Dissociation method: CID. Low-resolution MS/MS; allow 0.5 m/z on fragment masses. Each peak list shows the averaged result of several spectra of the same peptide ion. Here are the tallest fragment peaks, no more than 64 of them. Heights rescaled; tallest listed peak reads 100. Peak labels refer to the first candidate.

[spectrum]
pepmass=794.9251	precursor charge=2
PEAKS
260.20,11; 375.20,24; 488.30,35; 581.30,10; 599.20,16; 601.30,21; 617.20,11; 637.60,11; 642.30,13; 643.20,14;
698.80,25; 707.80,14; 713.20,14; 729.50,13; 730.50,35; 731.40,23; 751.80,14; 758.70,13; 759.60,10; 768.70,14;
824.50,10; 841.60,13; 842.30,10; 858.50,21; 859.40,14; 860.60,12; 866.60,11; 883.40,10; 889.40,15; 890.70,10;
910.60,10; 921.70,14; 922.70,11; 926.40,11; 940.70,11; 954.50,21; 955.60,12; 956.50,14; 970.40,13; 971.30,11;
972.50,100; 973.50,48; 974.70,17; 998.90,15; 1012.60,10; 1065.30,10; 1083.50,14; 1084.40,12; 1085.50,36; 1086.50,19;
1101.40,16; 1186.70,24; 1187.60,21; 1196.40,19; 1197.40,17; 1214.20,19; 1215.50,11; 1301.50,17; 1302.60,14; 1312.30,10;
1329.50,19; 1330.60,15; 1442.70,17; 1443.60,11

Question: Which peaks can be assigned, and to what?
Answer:
| m/z | ion |
|---|---|
| 972.50 | y8 |
| 973.50 | y8 isotope |
| 1085.50 | y9 |
| 730.50 | y6 |
| 488.30 | y4 |
| 1186.70 | y10 |
| 375.20 | y3 |
| 858.50 | y7 |
| 954.50 | y8-H2O |
| 601.30 | y5 |
| 1187.60 | y10 isotope |
| 1086.50 | y9 isotope |
| 1329.50 | b12 |
| 1301.50 | y11 |
| 1442.70 | b13 |
| 1101.40 | b10 |
| 599.20 | b6-H2O |
| 1330.60 | b12 isotope |
| 1302.60 | y11 isotope |
| 1083.50 | b10-H2O |
| 970.40 | b9-H2O |
| 955.60 | y8-H2O isotope |
| 1084.40 | b10-H2O isotope |
| 617.20 | b6 |
| 1443.60 | b13 isotope |
| 260.20 | y2 or a3 |
| 842.30 | b8-NH3 |

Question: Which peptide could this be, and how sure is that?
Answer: SSLDTLNQEILDIK (99%)